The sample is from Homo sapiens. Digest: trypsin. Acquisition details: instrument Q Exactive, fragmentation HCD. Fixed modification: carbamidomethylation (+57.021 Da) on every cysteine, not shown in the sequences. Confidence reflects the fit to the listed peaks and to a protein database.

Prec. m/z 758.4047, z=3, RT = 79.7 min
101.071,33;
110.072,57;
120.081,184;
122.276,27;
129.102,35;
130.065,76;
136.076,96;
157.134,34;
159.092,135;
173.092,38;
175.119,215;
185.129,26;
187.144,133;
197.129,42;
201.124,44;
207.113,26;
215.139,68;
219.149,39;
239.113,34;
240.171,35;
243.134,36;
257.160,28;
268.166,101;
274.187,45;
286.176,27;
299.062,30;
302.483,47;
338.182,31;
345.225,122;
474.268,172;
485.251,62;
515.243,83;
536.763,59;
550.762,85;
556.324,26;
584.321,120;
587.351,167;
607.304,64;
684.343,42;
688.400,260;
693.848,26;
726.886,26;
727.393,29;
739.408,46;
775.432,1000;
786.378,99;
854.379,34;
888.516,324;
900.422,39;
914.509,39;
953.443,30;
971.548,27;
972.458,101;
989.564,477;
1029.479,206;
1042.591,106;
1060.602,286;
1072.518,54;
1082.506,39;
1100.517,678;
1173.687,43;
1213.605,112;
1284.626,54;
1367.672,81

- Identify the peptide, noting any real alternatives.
  FVTHVSDWGALATISTLEAVR
Confidence: 0.99
Competing matches: nothing close

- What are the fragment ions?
  175.12,y1 +R
274.19,y2 +V
345.23,y3 +A
474.27,y4 +E
587.35,y5 +L
688.40,y6 +T
775.43,y7 +S
888.52,y8 +I
989.56,y9 +T
1060.60,y10 +A
1173.69,y11 +L
485.25,b4
584.32,b5 +V
786.38,b7 +SD
972.46,b8 +W
1029.48,b9 +G
515.24,b9(2+)
1100.52,b10 +A
550.76,b10(2+)
1213.61,b11 +L
607.30,b11(2+)
257.16,y2-NH3
971.55,y9-H2O
1042.59,y10-H2O
1082.51,b10-H2O
1367.67,b13-H2O
684.34,b13-H2O(2+)
219.15,a2
556.32,a5
1072.52,a10
157.13,AL-CO internal
173.09,AT internal
185.13,AL internal
187.14,TI-CO internal
197.13,TI-H2O internal
201.12,VT internal
215.14,TI internal
239.11,TH internal
243.13,LE internal
268.17,LAT-H2O internal
286.18,LAT internal
338.18,VTH internal
110.07,imm H
120.08,imm F
159.09,imm W